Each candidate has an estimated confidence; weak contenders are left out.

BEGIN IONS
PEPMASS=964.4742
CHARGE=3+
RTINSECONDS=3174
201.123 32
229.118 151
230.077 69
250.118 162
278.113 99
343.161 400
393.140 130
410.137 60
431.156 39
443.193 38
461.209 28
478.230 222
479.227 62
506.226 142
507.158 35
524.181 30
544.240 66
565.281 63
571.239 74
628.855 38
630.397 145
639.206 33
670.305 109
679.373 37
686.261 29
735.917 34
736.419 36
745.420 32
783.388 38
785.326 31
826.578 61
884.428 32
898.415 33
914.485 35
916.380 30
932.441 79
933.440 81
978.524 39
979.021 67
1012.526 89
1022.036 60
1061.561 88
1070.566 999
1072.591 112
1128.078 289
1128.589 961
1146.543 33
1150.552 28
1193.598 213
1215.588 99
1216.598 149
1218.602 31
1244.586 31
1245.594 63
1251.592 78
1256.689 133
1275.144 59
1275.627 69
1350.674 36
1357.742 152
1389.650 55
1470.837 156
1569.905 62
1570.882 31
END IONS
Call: IDNYMDPSGAEEVLTKGPQTDATGLIR
Confidence: near certain, 99%
Not ruled out: -
Mods: none
Chemical formula: C123H199N33O45S
Monoisotopic mass: 2890.4019 Da
Matched intensity: 76%
Bond coverage: 16 of 26
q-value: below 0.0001
Source protein: Metal-dependent hydrolase (CCNA_00695, A0A0H3C7L1)
Protein positions: 266-292
Taxon: Caulobacter vibrioides
Observed mass: 2890.401 Da
Order not shown by the fragments: G9-A10, G17-T20, A22-R27
Explained peaks: a2 (201.123) | b2 (229.118) | DN internal (230.077) | NY-CO internal (250.118) | NY internal (278.113) | b3 (343.161) | DNY internal (393.140) | YMD internal (410.137) | MDPS internal (431.156) | a4 (478.230) | b4 (506.226) | DNYM internal (524.181) | PSGAEE internal (571.239) | y12^2 (628.855) | y6 (630.397) | y13^2 (679.373) | y14^2 (735.917) | y14^2 isotope (736.419) | y7 (745.420) | y17^2 (914.485) | y19^2 (978.524) | y19^2 isotope (979.021) | y20^2 (1022.036) | y21-H2O^2 (1061.561) | y21^2 (1070.566) | y22^2 (1128.078) | y11 (1128.589) | y23^2 (1193.598) | y12 (1256.689) | y24^2 (1275.144) | y13 (1357.742) | y26^2 (1389.650) | y14 (1470.837) | y15 (1569.905)

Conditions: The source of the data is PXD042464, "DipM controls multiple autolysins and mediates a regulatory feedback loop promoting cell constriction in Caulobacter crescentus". The sample derives from Caulobacter vibrioides. Protein digestion was performed with trypsin. Instrument = Q Exactive Plus; fragmentation = HCD.